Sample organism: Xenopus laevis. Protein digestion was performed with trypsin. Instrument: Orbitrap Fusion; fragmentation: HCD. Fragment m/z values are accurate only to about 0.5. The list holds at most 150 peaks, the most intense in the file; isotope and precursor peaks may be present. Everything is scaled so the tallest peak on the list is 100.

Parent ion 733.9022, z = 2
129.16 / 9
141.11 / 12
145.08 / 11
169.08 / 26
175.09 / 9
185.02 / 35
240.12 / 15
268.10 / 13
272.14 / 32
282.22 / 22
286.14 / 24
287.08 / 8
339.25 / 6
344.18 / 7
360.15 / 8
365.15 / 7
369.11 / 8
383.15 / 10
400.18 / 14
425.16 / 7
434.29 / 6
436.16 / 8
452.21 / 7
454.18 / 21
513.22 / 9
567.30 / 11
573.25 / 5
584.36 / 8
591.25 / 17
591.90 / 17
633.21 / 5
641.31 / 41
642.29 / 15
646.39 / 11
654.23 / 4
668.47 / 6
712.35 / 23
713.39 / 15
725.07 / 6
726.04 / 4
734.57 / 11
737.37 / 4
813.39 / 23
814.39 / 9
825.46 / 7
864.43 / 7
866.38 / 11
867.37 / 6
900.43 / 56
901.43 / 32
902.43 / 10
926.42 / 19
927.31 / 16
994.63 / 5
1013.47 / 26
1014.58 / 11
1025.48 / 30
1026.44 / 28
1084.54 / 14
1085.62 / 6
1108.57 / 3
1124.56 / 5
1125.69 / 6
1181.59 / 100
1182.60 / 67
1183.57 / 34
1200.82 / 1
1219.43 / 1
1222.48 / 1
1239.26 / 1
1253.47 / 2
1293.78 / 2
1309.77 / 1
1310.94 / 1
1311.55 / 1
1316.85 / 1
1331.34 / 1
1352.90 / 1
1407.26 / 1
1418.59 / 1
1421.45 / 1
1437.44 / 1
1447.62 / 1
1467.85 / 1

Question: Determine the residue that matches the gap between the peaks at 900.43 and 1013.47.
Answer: The gap equals 113.04 and corresponds to leucine or isoleucine (L/I), which has a residue mass of 113.08.

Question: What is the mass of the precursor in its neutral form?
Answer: Using (m/z − 1.00728) × 2, the mass is 1465.790 Da.

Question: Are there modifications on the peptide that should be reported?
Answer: Yes, namely acetylation on the N-terminus.

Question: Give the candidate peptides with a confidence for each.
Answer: [+42.0106]-AATPALSTAGALQPR
ID confidence: 99%

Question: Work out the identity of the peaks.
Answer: 175.09 y1; 185.02 b2; 268.10 b3-H2O; 272.14 y2; 286.14 b3; 365.15 b4-H2O; 383.15 b4; 400.18 y3; 436.16 b5-H2O; 454.18 b5; 513.22 y4; 567.30 b6; 584.36 y5; 591.25 y12++; 641.31 y6; 642.29 y6 M+1; 654.23 b7; 668.47 y14-H2O++; 712.35 y7; 725.07 parent-H2O++; 737.37 b8-H2O; 813.39 y8; 814.39 y8 M+1; 900.43 y9; 901.43 y9 M+1; 926.42 a11; 1013.47 y10; 1014.58 y10 M+1; 1084.54 y11; 1085.62 y11 M+1; 1181.59 y12; 1182.60 y12 M+1